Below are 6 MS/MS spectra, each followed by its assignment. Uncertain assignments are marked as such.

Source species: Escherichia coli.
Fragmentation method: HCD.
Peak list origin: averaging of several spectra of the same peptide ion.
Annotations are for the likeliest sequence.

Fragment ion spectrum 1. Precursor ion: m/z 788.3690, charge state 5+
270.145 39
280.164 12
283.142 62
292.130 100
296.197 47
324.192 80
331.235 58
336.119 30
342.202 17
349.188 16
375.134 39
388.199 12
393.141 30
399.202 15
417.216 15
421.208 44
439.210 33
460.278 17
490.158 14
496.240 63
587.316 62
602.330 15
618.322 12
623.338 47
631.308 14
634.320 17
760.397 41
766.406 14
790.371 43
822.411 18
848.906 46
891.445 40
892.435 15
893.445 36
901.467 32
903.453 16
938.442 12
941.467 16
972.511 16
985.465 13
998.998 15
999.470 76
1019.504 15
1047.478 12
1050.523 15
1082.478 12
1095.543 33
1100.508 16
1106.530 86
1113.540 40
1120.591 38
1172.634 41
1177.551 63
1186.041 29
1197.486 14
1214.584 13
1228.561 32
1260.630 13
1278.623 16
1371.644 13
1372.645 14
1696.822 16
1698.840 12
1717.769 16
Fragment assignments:
y3+	331.235
y4+	460.278
y5+	623.338
y6+	760.397
y7+	891.445
y8+	1019.504
y9+	1106.530
y10+	1177.551
y12+	1371.644
y15+	1696.822
y15++	848.906
y18++	998.998
b3+	324.192
b4+	439.210
b5+	496.240
b9+	941.467
b11+	1113.540
b12+	1260.630
y19-H2O++	1047.478
b4-H2O+	421.208
b11-H2O+	1095.543
b25-NH3++	1372.645
a3+	296.197
int PAT	270.145
int YQ	292.130
int DGY	336.119
int YGK	349.188
int DGYG	393.141
int PATF	417.216
y7+ isotope	892.435
First choice: E(pyro)VIDGYGKPATFYQM(ox)QDN(deam)GKPVEGHASQMHYELAK
Probability: 99%
Not ruled out: none
Elemental formula: C174H257N45O56S2 | Backbone bonds with an ion: 17 of 34 | Protein match: Lipopolysaccharide export system protein LptA (lptA, P0ADV1) | Residues: 84-118 | Organism: Escherichia coli

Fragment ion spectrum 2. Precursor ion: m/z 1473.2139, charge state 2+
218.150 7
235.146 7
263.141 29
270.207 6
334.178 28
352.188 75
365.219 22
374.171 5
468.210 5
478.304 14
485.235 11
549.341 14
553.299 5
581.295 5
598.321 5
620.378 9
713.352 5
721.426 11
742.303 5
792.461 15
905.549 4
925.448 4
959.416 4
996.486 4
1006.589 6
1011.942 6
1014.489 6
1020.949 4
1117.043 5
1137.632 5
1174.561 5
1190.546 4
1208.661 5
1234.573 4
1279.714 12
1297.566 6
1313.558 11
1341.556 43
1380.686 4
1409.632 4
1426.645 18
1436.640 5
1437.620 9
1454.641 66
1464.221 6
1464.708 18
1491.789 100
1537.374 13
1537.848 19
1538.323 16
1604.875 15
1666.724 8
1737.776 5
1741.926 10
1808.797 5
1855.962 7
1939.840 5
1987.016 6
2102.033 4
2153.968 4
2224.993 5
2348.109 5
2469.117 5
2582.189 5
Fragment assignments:
y2+	218.150
y3+	365.219
y4+	478.304
y5+	549.341
y6+	620.378
y7+	721.426
y8+	792.461
y9+	905.549
y10+	1006.589
y11+	1137.632
y12+	1208.661
y13+	1279.714
y15+	1491.789
y16+	1604.875
y17+	1741.926
y18+	1855.962
y19+	1987.016
y20+	2102.033
y21++	1117.043
y22+	2348.109
y22++	1174.561
b5+	485.235
b6+	598.321
b7+	713.352
b9+	959.416
b12+	1341.556
b13+	1454.641
b15+	1666.724
b16+	1737.776
b17+	1808.797
b18+	1939.840
b19++	1020.949
b20+	2153.968
b21+	2224.993
b24++	1234.573
b5-NH3+	468.210
b6-NH3+	581.295
b13-H2O+	1436.640
b13-NH3+	1437.620
b19-H2O++	1011.942
b23-NH3++	1190.546
a12+	1313.558
a13+	1426.645
p-H2O++	1464.221
p-NH3++	1464.708
First choice: GELNAIDMDMNHIPDAAMTIATAALFAK
Probability: 99%
Not ruled out: none
Elemental formula: C127H205N33O41S3 | Backbone bonds with an ion: 21 of 27 | Protein match: 3-phosphoshikimate 1-carboxyvinyltransferase (aroA, P0A6D3) | Residues: 299-326 | Organism: Escherichia coli

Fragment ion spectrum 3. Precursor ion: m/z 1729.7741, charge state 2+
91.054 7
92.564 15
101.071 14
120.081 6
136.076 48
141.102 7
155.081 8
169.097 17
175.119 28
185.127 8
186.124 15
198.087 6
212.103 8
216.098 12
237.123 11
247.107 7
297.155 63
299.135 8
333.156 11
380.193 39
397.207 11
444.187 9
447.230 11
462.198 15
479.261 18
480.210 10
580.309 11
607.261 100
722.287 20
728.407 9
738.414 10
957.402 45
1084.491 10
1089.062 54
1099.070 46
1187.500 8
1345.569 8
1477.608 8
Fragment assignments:
y1+	175.119
y4+	447.230
y5+	607.261
y6+	722.287
y9+	1084.491
y10+	1187.500
y12+	1345.569
b3+	216.098
b5+	480.210
b3-H2O+	198.087
b5-H2O+	462.198
int PAQ	297.155
immonium Q	101.071
immonium Y	136.076
First choice: GGTYTPAQTVTLGDETYQVMSACKPHDC(cam)GSQR
Probability: 90%
Not ruled out: none
Elemental formula: C143H224N42O52S3 | Backbone bonds with an ion: 9 of 31 | Protein match: Inhibitor of vertebrate lysozyme (ivy, P0AD59) | Residues: 63-94 | Organism: Escherichia coli

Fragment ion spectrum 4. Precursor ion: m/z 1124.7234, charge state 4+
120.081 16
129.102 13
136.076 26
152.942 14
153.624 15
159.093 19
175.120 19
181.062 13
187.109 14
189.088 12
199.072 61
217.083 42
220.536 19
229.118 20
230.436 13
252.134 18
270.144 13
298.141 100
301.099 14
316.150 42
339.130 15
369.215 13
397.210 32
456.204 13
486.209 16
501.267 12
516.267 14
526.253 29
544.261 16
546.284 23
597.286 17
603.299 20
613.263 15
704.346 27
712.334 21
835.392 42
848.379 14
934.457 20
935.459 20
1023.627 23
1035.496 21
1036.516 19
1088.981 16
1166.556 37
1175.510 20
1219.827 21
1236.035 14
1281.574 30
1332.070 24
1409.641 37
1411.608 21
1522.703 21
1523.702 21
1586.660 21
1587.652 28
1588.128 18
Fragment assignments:
y1+	175.120
y4+	546.284
y5+	603.299
y6+	704.346
y7+	835.392
y8+	934.457
y9+	1035.496
y10+	1166.556
y11+	1281.574
y12+	1409.641
y13+	1522.703
y23++	1332.070
y27++	1586.660
y30+++	1175.510
b2+	199.072
b3+	298.141
b4+	397.210
b5+	526.253
b6+	712.334
b2-H2O+	181.062
a3+	270.144
a4+	369.215
int SV	187.109
int VE	229.118
int PVC(cam)E	486.209
immonium F	120.081
immonium W	159.093
y8+ isotope	935.459
y9+ isotope	1036.516
y13+ isotope	1523.702
First choice: E(pyro)SVVEWLM(ox)TNHPHDC(cam)PVC(cam)EEGGN(deam)C(cam)HLQDMTVMTGHSFR
Probability: 60%
Not ruled out: E(pyro)SVVEWLM(ox)TN(deam)HPHDC(cam)PVC(cam)EEGGNC(cam)HLQDMTVMTGHSFR (confidence 40%)
The doubt is over which residue is modified.
Protein match: NADH-quinone oxidoreductase subunit G (nuoG, P33602) | Residues: 89-126 | Organism: Escherichia coli

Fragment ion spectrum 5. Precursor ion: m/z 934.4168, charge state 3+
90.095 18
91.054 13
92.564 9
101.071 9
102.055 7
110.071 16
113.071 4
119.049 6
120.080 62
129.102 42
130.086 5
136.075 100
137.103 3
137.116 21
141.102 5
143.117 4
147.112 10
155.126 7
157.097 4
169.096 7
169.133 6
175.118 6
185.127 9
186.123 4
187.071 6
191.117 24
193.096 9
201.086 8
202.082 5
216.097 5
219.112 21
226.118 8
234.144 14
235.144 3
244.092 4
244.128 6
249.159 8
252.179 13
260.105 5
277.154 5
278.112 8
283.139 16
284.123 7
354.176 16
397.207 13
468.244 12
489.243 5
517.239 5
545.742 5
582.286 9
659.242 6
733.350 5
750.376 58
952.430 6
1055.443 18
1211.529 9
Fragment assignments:
y1+	147.112
y2+	234.144
y3+	397.207
y4+	468.244
y5+	582.286
y7+	750.376
y9+	952.430
y10+	1055.443
y12+	1211.529
b2+	219.112
y1-H2O+	129.102
y1-NH3+	130.086
y7-NH3+	733.350
b10-H2O++	545.742
a2+	191.117
int PA-CO	141.102
int GV	157.097
int PA	169.096
int AE	201.086
int SQ	216.097
int EN	244.092
int GVC	260.105
int GYG	278.112
int PAN	283.139
int DPA	284.123
int PANA	354.176
int PANAY	517.239
immonium Q	101.071
immonium E	102.055
immonium F	120.080
immonium Y	136.075
y2+ isotope	235.144
First choice: FAENKTSQN(deam)SVYGYGVCSDPANAYSK
Probability: 45%
Not ruled out: FAEN(deam)KTSQNSVYGYGVCSDPANAYSK (confidence 40%)
The doubt is over which residue is modified.
Protein match: Ferrichrome outer membrane transporter/phage receptor (fhuA, P06971) | Residues: 335-360 | Organism: Escherichia coli

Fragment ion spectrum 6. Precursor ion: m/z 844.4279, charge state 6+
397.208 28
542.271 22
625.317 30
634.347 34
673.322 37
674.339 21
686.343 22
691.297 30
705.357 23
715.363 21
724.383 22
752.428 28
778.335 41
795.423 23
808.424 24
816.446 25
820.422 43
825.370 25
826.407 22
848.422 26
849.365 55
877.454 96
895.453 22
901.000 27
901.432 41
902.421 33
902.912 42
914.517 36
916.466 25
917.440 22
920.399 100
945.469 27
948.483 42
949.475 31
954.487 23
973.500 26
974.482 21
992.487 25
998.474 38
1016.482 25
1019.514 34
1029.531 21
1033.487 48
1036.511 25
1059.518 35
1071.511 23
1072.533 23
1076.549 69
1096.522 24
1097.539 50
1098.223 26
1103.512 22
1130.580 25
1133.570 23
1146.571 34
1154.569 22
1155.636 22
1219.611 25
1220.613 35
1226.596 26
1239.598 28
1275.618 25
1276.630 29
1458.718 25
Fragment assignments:
y6+	691.297
y7+	778.335
y8+	849.365
y9+	920.399
y10+	1033.487
y11+	1146.571
y12+	1275.618
y30+++	1059.518
b6+	673.322
y10-NH3+	1016.482
y17-H2O++	895.453
b11-NH3+	1154.569
int PEAV	397.208
y12+ isotope	1276.630
First choice: FEPEAVINVATLTGAC(cam)VIALGHHITGLM(ox)ANHNPLAHELIAASEQSGDR
Probability: 60%
Not ruled out: other (confidence 40%)